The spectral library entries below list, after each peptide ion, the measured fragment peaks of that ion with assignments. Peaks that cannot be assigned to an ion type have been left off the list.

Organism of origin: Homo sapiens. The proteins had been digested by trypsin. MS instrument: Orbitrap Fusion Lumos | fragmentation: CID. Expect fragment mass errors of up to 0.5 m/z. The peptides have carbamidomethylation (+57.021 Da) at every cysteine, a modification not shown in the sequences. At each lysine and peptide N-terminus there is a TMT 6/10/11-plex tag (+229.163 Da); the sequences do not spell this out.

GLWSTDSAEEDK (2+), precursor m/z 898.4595
BEGIN PEAKS
376.3[0.773] (y1)
400.3[0.165] (b2)
491.3[0.140] (y2)
558.4[0.102] (a3)
586.3[0.283] (b3)
620.3[0.188] (y3)
673.4[0.155] (b4)
749.3[0.148] (y4)
820.4[0.126] (y5)
871.4[0.109] (b6-18)
907.4[0.624] (y6)
1022.5[0.120] (y7)
1047.5[0.111] (b8)
1123.6[0.345] (y8)
1176.5[0.248] (b9)
1210.5[0.694] (y9)
1305.6[0.191] (b10)
1396.5[0.310] (y10)
1402.6[0.108] (b11-18)
1420.6[1.000] (b11)
END PEAKS
Confidence: 0.99

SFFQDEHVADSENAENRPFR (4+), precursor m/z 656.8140
BEGIN PEAKS
345.4[0.084] (y5^2)
419.2[0.057] (y3)
464.3[0.045] (b2)
502.5[0.137] (y8^2 or y13^3)
548.2[0.222] (y14^3)
560.8[0.348] (b7^2)
591.3[0.249] (y15^3)
610.5[0.577] (y10^2 or b8^2)
703.6[1.000] (y12^2 or b10^2)
753.1[0.656] (y13^2)
802.4[0.046] (b12-18^2)
821.6[0.146] (y14^2)
854.4[0.322] (b5)
855.4[0.178] (b5+i)
943.7[0.061] (y16^2)
968.6[0.051] (b15^2)
983.4[0.191] (b6)
984.4[0.128] (b6+i)
END PEAKS
Confidence: 0.99

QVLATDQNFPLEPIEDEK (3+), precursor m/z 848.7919
BEGIN PEAKS
480.4[0.194] (y6^2)
505.3[0.063] (y2)
545.0[0.068] (y7^2)
550.5[0.142] (b8^2)
570.3[0.083] (b3)
614.9[0.043] (b9-18^2)
620.3[0.070] (y3)
624.1[1.000] (b9^2)
641.4[0.117] (b4)
650.1[0.917] (y9^2)
672.6[0.074] (b10^2)
723.7[0.150] (y10^2)
729.4[0.073] (b11^2)
742.5[0.069] (b5)
749.4[0.105] (y4)
750.3[0.040] (y4+i)
793.8[0.258] (b12^2)
959.5[0.726] (y6)
960.5[0.508] (y6+i)
985.6[0.057] (b7)
1088.5[0.094] (y7)
1089.5[0.058] (y7+i)
1099.5[0.091] (b8)
1246.6[0.589] (b9)
1298.7[0.295] (y9)
1585.8[0.052] (b12)
END PEAKS
Confidence: 0.99